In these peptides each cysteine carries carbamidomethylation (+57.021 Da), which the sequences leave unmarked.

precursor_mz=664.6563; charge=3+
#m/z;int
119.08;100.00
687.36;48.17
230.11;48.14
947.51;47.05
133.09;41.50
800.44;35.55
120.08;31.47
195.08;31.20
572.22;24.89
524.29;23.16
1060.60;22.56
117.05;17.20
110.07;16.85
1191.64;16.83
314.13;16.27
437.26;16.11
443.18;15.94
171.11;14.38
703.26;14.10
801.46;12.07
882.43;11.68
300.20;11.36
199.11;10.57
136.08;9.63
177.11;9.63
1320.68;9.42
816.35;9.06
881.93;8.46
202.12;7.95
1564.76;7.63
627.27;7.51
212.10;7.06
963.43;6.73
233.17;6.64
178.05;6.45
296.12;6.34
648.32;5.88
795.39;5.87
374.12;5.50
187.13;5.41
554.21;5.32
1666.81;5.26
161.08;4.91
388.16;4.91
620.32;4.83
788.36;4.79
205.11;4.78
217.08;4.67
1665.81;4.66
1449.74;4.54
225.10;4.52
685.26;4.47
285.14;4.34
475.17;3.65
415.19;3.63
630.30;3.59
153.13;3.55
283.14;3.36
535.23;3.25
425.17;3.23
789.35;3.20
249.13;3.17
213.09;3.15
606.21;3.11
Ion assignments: [(153.13, "y1 +K[Label:13C(6)]"), (300.20, "y2 +F"), (437.26, "y3 +H"), (524.29, "y4 +S"), (687.36, "y5 +Y"), (800.44, "y6 +I"), (947.51, "y7 +F"), (1060.60, "y8 +L"), (1191.64, "y9 +M"), (1320.68, "y10 +E"), (1449.74, "y11 +E"), (1564.76, "y12 +D"), (1665.81, "y13 +T"), (881.93, "y14^2+ +P"), (230.11, "b2 +TQ"), (212.10, "b2-H2O"), (213.09, "b2-NH3"), (202.12, "a2"), (171.11, "internal PT-CO"), (199.11, "internal PT"), (217.08, "internal TD"), (225.10, "internal SH"), (285.14, "internal HF"), (296.12, "internal PTD-H2O"), (314.13, "internal PTD"), (374.12, "internal DEE"), (388.16, "internal YSH"), (443.18, "internal PTDE"), (475.17, "internal TDEE"), (535.23, "internal YSHF"), (572.22, "internal PTDEE"), (703.26, "internal PTDEEM"), (110.07, "H immonium"), (120.08, "F immonium"), (136.08, "Y immonium"), (882.43, "y14^2+ isotope"), (1666.81, "y13 isotope")]
Best match: TQPTDEEMLFIYSHFK[Label:13C(6)]
ID confidence: 0.99
Modifications: a heavy SILAC label on K16
Formula: C85[13C]6H132N20O28S
Share of listed intensity explained: 63%
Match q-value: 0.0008
Observed mass: 1990.947 Da

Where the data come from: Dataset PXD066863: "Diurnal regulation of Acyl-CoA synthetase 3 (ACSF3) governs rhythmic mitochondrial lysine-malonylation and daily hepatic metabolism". Species sampled: Mus musculus. The study asks how the mitochondrial enzyme ACSF3 drives daily rhythms of protein lysine malonylation and hepatic metabolism. Livers from control shRNA and Acsf3 knockdown mice were collected around the clock, spiked with a common heavy SILAC liver reference, and malonylated peptides were enriched and quantified. Conditions of this sample: material: liver; genotype: Acsf3 knockdown (sh-Acsf3); time: 21 hour; extract: anti-malonyl-lysine antibody enrichment; spike-in: heavy SILAC liver reference mix. The digestion used trypsin. The instrument was Orbitrap Exploris 480, and the fragmentation method was HCD.